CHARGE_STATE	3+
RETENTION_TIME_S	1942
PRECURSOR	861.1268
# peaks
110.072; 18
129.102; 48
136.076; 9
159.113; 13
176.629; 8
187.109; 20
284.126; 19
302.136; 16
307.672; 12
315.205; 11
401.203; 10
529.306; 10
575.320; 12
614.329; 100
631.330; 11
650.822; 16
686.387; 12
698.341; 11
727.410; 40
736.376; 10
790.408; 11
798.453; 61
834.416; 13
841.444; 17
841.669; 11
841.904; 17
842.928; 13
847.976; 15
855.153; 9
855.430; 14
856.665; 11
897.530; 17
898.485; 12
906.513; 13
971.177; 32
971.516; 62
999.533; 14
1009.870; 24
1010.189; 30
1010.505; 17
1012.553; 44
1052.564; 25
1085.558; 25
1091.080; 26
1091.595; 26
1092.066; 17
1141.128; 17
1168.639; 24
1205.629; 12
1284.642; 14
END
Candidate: ATEVGQALRMENLGVDVALPAEAAR (prob. 90%)
Modified residues: none | Chemical formula: C109H185N33O37S | Matched intensity: 41% | Cleavages seen: 9 of 24 | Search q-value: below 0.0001 | Protein match: Peptidase M42, domain 2 (DEACI_2551, A0A8S0WZA5) | Position in protein: 127-151 | Taxon: Acididesulfobacillus acetoxydans | Neutral mass: 2580.359 Da | Order not fixed by the main ion series: A1-E3, G5-N12, G14-V15, P20-R25
Fragment matches: {"284.13": "b3-H2O", "302.14": "b3", "307.67": "y6++", "401.20": "b4", "614.33": "y6", "650.82": "b12++", "727.41": "y7", "798.45": "y8", "834.42": "b16-NH3++", "842.93": "b16++", "855.43": "parent-NH3+++", "897.53": "y9", "1012.55": "y10", "1091.08": "y21++", "1168.64": "y12"}

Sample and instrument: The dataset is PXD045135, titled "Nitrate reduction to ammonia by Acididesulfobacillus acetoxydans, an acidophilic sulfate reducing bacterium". Sample species: Acididesulfobacillus acetoxydans. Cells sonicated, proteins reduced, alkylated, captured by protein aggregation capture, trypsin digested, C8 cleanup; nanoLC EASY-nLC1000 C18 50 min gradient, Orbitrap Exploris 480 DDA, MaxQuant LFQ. Conditions of this sample: strain: DSM 29876; material: cells; medium: anoxic basal medium with glycerol and yeast extract; time: mid-exponential phase; treatment: nitrate as electron acceptor (20 mM nitrate). The digestion used trypsin. The peptide ions were fragmented by HCD; the mass spectrometer was Orbitrap Exploris 480.